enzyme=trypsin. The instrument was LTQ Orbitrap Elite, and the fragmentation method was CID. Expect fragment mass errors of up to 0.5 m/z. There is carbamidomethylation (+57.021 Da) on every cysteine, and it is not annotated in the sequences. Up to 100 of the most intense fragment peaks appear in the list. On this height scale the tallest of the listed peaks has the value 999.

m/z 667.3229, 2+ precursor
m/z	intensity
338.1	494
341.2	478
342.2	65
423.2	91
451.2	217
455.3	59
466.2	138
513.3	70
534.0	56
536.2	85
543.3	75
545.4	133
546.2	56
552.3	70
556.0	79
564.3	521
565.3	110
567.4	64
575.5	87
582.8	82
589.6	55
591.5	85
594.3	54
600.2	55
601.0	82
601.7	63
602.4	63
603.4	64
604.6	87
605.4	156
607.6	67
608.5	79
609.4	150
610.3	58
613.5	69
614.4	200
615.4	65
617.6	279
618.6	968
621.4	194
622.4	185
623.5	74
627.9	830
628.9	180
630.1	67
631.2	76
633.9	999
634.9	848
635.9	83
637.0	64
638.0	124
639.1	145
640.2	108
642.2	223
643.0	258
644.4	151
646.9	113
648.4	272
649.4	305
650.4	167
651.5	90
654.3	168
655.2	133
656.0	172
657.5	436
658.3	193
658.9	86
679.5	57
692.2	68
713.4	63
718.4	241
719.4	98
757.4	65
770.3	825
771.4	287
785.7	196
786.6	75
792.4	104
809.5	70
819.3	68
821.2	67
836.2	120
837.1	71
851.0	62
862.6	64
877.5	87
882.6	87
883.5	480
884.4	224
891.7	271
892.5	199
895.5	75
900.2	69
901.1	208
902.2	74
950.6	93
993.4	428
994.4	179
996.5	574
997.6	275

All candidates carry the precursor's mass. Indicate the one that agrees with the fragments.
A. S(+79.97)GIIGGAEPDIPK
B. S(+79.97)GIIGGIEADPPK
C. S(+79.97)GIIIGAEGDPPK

Option C. For the b and y ions, the match counts are 7 for A, 8 for B and 14 for C.

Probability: 99%
Assigned peaks: 338.1 -> b3 | 341.2 -> y3 | 423.2 -> a4 | 451.2 -> b4 | 466.2 -> b5-H3PO4 | 513.3 -> y5 | 536.2 -> a5 | 564.3 -> b5 | 565.3 -> b5 iso1 | 594.3 -> b7-H3PO4 | 618.6 -> parent-H3PO4²⁺ | 621.4 -> b6 | 642.2 -> y6 | 713.4 -> y7 | 770.3 -> y8 | 771.4 -> y8 iso1 | 883.5 -> y9 | 884.4 -> y9 iso1 | 895.5 -> b10-H3PO4 | 993.4 -> b10 | 994.4 -> b10 iso1 | 996.5 -> y10 | 997.6 -> y10 iso1